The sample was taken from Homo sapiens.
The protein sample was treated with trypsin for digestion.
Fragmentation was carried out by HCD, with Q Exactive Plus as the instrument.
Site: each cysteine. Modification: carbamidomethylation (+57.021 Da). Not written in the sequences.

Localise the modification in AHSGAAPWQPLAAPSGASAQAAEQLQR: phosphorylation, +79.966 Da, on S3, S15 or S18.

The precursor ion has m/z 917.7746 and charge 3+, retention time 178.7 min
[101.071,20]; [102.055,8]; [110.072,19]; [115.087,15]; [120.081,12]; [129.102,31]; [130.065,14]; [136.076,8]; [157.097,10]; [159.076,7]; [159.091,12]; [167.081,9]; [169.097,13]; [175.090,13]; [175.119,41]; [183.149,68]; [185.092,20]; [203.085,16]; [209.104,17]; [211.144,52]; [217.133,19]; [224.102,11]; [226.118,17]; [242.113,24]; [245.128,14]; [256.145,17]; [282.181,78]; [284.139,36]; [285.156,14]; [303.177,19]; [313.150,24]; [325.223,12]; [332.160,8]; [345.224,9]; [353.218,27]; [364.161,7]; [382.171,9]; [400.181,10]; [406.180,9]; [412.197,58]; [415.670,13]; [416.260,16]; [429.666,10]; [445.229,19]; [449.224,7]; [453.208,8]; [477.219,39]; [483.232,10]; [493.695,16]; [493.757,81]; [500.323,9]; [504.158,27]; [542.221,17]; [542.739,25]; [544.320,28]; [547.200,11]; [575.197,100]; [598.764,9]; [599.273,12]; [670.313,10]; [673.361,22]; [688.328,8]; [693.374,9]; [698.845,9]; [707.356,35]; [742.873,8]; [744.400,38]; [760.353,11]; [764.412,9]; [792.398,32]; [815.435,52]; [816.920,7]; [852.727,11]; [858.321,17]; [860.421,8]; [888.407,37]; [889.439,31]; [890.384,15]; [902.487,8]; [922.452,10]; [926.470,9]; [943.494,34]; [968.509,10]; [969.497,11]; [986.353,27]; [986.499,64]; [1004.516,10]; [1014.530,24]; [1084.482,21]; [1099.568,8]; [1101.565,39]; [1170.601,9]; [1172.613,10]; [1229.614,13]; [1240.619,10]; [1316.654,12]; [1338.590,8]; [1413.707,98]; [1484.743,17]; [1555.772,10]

The modification is assigned to S3: AHS(ph)GAAPWQPLAAPSGASAQAAEQLQR. The evidence from b6 at 575.197, y14^2+ at 707.356 and y14 at 1413.707 fits S3 and not S15. The ion evidence from b6 at 575.197, y10 at 1101.565 and y14 at 1413.707 matches a modified S3 and not a modification on S18.

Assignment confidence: 0.99
Ions assigned:
m/z 575.197: b6
m/z 1413.707: y14
m/z 282.181: int PLA
m/z 183.149: int PL-CO
m/z 412.197: int PWQ
m/z 211.144: int PL
m/z 815.435: y7
m/z 175.119: y1
m/z 477.219: b6-H3PO4
m/z 1101.565: y10
m/z 744.400: y6
m/z 888.407: b9-H3PO4
m/z 284.139: int PW
m/z 707.356: y14^2+
m/z 943.494: y8
m/z 544.320: y4
m/z 353.218: int PLAA
m/z 504.158: b5
m/z 313.150: int APSG
m/z 1014.530: y9
m/z 242.113: int PSG
m/z 673.361: y5
m/z 185.092: int PS
m/z 101.071: Q immonium
m/z 110.072: H immonium
m/z 303.177: y2
m/z 256.145: int PW-CO
m/z 1484.743: y15
m/z 226.118: int QP
m/z 858.321: b8
m/z 542.221: b10^2+
m/z 209.104: b2
m/z 493.695: b9^2+
m/z 416.260: y3
m/z 1229.614: y12
m/z 169.097: int AP
m/z 1316.654: y13
m/z 159.091: W immonium
m/z 224.102: int PSG-H2O
m/z 547.200: a6
m/z 760.353: b8-H3PO4
m/z 483.232: int APWQ
m/z 157.097: int PS-CO
m/z 429.666: b8^2+
m/z 1240.619: b13-H3PO4
m/z 400.181: int QAAE
m/z 1555.772: y16
m/z 1172.613: y11
m/z 406.180: b5-H3PO4
m/z 926.470: y8-NH3
m/z 698.845: y14-NH3^2+
m/z 167.081: int PS-H2O
m/z 598.764: b11^2+
m/z 693.374: int PWQPLA
m/z 102.055: E immonium
m/z 1338.590: b13
m/z 742.873: y15^2+
m/z 159.076: int AS